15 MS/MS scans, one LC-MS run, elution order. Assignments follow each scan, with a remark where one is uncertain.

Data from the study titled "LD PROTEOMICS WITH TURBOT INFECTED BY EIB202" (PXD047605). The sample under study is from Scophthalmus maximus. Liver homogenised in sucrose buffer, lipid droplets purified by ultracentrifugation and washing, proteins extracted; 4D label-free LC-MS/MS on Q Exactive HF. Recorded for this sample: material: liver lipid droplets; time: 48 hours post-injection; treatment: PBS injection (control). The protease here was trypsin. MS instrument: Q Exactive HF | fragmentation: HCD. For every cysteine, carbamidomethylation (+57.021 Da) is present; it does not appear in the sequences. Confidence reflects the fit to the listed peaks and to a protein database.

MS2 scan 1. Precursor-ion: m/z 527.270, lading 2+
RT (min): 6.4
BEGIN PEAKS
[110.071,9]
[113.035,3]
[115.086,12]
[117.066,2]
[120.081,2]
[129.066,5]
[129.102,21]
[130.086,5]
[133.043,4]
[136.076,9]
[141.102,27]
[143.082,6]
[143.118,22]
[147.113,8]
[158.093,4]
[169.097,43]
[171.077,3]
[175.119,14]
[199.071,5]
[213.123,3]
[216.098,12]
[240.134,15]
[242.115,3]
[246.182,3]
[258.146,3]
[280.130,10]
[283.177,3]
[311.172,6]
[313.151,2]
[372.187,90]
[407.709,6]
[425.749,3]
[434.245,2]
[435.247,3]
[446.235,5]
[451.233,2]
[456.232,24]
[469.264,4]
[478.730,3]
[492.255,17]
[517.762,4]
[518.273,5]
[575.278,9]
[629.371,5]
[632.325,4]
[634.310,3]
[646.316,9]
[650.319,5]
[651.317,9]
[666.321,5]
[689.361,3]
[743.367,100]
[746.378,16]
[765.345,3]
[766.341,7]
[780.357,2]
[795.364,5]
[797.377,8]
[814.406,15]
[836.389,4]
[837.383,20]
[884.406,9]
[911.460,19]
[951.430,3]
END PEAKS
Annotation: nothing assigned
Sequence: unidentified

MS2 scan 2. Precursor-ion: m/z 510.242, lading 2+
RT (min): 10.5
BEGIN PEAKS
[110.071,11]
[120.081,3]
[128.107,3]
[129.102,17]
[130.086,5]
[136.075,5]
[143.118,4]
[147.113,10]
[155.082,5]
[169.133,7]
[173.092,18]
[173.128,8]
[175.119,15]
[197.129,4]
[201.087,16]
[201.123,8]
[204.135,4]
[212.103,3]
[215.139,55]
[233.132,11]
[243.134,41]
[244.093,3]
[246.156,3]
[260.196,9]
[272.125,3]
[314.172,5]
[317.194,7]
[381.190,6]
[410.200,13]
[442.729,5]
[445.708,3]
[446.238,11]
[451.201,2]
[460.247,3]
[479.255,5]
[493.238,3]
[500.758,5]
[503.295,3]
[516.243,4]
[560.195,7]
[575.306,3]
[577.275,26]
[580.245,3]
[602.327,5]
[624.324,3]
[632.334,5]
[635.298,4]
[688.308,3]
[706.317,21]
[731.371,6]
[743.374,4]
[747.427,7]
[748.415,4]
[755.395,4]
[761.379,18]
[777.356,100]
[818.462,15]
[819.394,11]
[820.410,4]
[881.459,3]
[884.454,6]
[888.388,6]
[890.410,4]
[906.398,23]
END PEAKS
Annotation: y1 +R 175.119 | y2 +A 246.156 | y3 +A 317.194 | y4 +E 446.238 | y5 +M 577.275 | y6 +E 706.317 | y7 +A 777.356 | y8 +E 906.398 | b2 +LE 243.134 | b3 +A 314.172 | y6-H2O 688.308 | y8-H2O 888.388 | a2 215.139 | int(EA-CO) 173.092 | int(EA) 201.087 | int(EAA) 272.125
Sequence: LEAEMEAAR
Estimated probability: 0.90

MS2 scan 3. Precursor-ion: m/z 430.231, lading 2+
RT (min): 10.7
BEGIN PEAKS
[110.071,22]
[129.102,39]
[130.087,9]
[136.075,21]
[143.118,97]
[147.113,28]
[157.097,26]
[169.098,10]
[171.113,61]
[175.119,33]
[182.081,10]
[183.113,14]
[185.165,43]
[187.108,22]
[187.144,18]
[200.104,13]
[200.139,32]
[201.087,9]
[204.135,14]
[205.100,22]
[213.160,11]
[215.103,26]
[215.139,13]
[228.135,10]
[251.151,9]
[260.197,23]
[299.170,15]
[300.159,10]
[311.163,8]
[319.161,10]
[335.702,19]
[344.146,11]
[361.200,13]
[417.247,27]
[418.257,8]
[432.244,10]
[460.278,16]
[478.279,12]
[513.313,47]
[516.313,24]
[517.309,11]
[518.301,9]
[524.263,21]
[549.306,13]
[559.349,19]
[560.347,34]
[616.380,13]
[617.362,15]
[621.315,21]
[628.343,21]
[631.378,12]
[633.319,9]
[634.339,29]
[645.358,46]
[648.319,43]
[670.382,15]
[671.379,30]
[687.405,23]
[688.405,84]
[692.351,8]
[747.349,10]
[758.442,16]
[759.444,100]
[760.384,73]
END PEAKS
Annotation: y1 +R 175.119 | y3 +LE 417.247 | y4 +V 516.313 | y5 +E 645.358 | y6 +D 760.384 | b2 +VD 215.103 | b3 +E 344.146 | a2 187.108
Sequence: VDEVLER
Estimated probability: 0.85

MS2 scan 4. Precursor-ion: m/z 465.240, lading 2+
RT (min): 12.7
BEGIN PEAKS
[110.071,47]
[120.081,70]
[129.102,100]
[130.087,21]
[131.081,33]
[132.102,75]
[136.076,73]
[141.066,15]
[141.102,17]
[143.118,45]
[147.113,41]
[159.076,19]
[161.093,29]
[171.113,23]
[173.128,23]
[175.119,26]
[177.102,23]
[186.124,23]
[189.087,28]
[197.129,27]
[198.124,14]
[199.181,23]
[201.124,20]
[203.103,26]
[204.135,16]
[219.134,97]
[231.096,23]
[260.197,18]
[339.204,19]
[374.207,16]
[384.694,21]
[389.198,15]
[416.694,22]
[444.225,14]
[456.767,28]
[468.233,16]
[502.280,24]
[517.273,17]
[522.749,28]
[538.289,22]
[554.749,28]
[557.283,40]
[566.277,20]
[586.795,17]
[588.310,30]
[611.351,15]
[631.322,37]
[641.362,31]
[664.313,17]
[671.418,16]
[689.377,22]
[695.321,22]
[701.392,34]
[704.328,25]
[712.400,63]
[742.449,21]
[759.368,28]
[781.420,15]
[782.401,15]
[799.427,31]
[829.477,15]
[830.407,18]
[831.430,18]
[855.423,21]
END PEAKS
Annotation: y1 +K 147.113 | y6 759.368 | y7 +A 830.407 | b2 +VA 171.113 | y1-H2O 129.102 | y1-NH3 130.087 | a2 143.118 | Imm-F 120.081 | Imm-Y 136.076
Sequence: VASYTNFK
Estimated probability: 0.35

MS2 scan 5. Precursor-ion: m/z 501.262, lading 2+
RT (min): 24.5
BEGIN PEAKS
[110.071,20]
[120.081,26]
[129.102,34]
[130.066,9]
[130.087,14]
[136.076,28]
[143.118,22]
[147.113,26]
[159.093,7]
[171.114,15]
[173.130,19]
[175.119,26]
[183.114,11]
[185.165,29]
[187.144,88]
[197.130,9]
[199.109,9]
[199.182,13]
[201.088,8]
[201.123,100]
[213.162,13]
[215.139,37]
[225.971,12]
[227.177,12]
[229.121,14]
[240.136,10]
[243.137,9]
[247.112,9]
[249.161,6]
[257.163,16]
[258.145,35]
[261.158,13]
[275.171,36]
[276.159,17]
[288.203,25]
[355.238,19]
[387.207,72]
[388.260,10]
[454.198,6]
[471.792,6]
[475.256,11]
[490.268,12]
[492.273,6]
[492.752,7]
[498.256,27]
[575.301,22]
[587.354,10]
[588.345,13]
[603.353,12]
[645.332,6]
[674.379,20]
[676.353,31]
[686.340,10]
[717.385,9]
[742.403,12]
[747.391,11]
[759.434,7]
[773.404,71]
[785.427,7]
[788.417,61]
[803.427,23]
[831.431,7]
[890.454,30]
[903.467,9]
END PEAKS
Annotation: y1 +K 147.113 | y2 +E 276.159 | y5 +ALD 575.301 | y6 +T 676.353 | y7 +P 773.404 | y7(2+) 387.207 | b2 +DL 229.121 | b5 +PTA 498.256 | y1-H2O 129.102 | y1-NH3 130.087 | y2-H2O 258.145 | a2 201.123 | prec-NH3(2+) 492.752
Sequence: DLPTALDEK
Estimated probability: 0.90

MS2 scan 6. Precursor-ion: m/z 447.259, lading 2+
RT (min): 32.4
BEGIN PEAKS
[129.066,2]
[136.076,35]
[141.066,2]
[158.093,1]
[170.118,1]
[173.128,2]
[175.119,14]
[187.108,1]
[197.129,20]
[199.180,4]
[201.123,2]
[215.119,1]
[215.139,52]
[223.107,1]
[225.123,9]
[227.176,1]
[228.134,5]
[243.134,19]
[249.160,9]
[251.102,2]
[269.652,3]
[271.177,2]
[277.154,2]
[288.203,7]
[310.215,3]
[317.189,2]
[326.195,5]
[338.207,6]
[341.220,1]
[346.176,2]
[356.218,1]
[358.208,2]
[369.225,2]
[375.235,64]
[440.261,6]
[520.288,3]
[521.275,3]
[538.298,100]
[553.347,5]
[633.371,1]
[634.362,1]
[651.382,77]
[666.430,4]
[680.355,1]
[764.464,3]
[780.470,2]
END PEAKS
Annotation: y1 +R 175.119 | y2 +I 288.203 | y3 +S 375.235 | y4 +Y 538.298 | y4(2+) 269.652 | y5 +L 651.382 | y5(2+) 326.195 | y6 +L 764.464 | b2 +EL 243.134 | b3 +L 356.218 | y1-NH3 158.093 | y2-NH3 271.177 | y3-NH3 358.208 | y4-H2O 520.288 | y4-NH3 521.275 | y5-H2O 633.371 | y5-NH3 634.362 | y5-H2O(2+) 317.189 | b2-H2O 225.123 | b3-H2O 338.207 | a2 215.139 | int(SI-CO) 173.128 | int(LL-CO) 199.180 | int(SI) 201.123 | int(YS-CO) 223.107 | int(LL) 227.176 | int(LY-CO) 249.160 | int(YS) 251.102 | int(LY) 277.154 | Imm-Y 136.076
Sequence: ELLYSIR
Estimated probability: 0.90
Another precursor seems to contribute: INLIAPPR [z=2] - b2 228.134 | b3 341.220 | y3 369.225 | y4 440.261 | y5 553.347 | y6 666.430 | y7 780.470

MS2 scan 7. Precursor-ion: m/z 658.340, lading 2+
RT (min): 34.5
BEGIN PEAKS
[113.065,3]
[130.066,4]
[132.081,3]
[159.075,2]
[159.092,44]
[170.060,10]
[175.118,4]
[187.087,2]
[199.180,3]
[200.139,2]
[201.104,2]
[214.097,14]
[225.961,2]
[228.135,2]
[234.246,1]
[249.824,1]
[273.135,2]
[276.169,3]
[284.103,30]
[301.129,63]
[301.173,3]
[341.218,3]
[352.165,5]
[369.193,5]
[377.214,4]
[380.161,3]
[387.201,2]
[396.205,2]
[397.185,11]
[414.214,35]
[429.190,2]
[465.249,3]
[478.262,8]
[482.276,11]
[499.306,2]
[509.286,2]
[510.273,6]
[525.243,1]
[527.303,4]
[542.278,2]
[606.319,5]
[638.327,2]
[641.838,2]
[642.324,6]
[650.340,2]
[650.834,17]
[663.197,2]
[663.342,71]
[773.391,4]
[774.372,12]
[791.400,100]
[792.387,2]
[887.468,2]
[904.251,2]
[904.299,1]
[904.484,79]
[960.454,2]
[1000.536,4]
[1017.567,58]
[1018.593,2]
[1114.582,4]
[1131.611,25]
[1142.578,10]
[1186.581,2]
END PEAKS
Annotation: y1 +R 175.118 | y2 +T 276.169 | b2 +WN 301.129 | b3 +Q 429.190 | b4 +L 542.278 | y3-H2O 387.201 | b2-NH3 284.103 | b4-NH3 525.243 | a2 273.135 | Imm-W 159.092
Sequence: WNQLQQLETR
Estimated probability: 0.30

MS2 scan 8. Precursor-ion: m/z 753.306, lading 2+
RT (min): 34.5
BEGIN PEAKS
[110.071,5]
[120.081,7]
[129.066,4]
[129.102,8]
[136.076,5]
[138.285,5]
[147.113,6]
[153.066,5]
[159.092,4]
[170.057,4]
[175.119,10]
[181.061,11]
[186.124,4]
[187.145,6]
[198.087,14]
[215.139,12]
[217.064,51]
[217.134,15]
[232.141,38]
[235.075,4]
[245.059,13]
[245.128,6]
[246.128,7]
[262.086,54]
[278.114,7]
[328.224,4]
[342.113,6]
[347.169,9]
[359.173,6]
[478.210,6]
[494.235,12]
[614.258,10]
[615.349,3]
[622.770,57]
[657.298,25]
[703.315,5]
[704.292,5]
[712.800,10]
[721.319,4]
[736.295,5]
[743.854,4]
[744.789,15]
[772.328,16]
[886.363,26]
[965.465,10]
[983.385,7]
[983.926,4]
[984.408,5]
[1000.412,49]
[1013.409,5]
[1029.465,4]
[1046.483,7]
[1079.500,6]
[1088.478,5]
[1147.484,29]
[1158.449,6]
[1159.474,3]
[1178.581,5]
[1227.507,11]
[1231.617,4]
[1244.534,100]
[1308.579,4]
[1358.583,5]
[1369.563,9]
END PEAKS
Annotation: nothing assigned
Sequence: no confident match

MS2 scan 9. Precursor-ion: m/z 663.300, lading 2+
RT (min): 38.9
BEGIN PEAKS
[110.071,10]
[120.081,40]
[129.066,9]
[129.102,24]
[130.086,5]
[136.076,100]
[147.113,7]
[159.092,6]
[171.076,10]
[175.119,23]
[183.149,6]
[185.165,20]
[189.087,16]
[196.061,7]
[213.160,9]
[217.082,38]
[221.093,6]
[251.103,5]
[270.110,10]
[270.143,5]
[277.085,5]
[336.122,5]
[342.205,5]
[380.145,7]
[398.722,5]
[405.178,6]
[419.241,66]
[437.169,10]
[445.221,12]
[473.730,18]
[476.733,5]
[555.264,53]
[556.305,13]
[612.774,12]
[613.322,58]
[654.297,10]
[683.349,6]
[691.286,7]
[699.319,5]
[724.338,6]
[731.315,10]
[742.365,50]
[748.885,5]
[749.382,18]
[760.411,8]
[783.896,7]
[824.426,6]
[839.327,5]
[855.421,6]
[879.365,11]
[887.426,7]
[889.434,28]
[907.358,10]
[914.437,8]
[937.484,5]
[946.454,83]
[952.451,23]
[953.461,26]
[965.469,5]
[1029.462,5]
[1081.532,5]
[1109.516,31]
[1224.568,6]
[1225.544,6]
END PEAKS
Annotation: nothing assigned
Sequence: no reliable match

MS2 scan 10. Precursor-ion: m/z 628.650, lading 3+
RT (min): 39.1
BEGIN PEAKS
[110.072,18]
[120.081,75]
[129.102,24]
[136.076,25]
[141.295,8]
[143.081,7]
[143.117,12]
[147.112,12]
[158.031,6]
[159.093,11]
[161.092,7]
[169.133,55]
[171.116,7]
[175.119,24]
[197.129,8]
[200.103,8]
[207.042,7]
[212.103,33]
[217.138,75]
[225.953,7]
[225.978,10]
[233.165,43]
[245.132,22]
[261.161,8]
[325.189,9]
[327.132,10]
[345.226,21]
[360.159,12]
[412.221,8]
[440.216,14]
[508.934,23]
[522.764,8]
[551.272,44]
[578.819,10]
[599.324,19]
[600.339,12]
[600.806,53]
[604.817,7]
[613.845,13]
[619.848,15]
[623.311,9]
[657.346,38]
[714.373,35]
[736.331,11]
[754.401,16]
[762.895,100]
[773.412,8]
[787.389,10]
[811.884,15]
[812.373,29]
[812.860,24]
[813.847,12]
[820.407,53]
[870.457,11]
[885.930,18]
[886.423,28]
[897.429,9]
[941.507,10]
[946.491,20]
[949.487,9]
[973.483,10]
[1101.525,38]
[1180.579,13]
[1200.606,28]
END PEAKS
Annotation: nothing assigned
Sequence: unknown

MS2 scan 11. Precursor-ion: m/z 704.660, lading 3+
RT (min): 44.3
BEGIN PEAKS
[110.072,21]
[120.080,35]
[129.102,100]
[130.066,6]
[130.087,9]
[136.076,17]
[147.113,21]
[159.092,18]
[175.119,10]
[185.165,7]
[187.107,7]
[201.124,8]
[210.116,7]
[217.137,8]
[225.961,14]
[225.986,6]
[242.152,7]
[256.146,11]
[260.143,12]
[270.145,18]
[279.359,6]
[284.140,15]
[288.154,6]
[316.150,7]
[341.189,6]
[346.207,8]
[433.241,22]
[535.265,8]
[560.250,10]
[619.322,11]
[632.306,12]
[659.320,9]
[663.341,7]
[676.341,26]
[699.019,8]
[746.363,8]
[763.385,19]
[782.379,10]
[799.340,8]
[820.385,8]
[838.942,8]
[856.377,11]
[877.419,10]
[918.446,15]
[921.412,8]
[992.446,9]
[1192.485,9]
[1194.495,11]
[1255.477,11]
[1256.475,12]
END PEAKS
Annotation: y1 +K 147.113 | y3 +AQ 346.207 | y4 +S 433.241 | y5 +W 619.322 | y6 +G 676.341 | y7 +S 763.385 | y8 +N 877.419 | y9 +D 992.446 | y11 +SD 1194.495 | b2 +MK 260.143 | b7 918.446 | y1-H2O 129.102 | y1-NH3 130.087 | y6-NH3 659.320 | int(EVS) 316.150 | int(PWFE) 560.250 | Imm-F 120.080 | Imm-W 159.092
Sequence: MKPWFEVSDDNSGWSAQK
Estimated probability: 0.90

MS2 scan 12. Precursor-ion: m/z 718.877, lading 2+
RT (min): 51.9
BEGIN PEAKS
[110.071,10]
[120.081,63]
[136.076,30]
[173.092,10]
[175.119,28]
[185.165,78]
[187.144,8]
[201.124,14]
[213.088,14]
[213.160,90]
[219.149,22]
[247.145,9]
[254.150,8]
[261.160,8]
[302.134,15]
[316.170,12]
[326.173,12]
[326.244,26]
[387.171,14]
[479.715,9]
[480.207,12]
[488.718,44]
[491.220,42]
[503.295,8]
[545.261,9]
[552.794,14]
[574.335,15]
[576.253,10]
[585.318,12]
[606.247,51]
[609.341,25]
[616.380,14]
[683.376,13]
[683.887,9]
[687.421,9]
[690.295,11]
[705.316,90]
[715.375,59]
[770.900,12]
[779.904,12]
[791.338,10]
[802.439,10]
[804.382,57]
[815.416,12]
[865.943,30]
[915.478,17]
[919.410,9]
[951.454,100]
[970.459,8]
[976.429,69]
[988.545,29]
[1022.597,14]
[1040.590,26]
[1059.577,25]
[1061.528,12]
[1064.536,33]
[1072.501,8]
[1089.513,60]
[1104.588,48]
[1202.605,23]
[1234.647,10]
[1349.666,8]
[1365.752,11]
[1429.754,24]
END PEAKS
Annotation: nothing assigned
Sequence: no confident match

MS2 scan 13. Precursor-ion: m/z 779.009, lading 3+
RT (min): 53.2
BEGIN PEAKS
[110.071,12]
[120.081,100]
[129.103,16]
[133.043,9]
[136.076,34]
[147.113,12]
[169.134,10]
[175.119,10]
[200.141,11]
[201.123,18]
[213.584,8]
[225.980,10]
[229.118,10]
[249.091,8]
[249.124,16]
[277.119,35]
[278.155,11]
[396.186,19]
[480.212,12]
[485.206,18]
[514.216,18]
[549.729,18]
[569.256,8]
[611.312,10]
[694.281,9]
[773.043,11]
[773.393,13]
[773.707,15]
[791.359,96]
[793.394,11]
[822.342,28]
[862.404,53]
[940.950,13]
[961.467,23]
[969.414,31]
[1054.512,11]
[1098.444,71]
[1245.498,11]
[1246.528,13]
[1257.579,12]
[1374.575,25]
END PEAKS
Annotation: nothing assigned
Sequence: not identified

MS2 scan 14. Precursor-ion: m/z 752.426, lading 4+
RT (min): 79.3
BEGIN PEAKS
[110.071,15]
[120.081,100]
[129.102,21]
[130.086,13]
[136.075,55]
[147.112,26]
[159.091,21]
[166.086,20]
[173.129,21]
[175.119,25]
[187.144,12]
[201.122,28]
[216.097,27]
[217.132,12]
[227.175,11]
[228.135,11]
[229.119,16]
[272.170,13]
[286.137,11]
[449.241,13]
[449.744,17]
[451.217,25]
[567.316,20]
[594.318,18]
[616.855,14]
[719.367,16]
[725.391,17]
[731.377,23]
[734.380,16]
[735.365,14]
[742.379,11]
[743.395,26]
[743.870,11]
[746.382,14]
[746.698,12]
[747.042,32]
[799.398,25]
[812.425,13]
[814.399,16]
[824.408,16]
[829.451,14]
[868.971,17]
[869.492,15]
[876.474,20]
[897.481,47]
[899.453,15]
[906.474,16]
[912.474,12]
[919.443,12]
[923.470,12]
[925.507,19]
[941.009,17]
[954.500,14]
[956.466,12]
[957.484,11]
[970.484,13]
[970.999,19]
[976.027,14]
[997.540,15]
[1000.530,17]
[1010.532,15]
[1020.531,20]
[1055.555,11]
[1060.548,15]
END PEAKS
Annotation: nothing assigned
Sequence: unidentified

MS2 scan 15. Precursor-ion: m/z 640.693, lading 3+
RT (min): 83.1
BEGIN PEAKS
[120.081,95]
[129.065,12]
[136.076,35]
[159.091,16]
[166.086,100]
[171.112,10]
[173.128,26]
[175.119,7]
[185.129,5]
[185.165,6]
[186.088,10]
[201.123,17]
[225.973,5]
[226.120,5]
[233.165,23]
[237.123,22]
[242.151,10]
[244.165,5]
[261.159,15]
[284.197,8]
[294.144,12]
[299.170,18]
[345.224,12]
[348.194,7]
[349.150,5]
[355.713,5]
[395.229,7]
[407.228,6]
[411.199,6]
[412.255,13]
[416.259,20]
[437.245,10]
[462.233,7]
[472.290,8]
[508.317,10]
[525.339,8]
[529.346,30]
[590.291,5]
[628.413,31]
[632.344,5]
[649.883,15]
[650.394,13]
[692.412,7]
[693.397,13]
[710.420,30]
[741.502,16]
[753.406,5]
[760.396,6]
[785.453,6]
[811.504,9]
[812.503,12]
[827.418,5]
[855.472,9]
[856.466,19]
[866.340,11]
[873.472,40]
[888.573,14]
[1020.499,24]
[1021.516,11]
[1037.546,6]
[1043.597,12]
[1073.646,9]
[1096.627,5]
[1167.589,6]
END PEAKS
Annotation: nothing assigned
Sequence: no confident match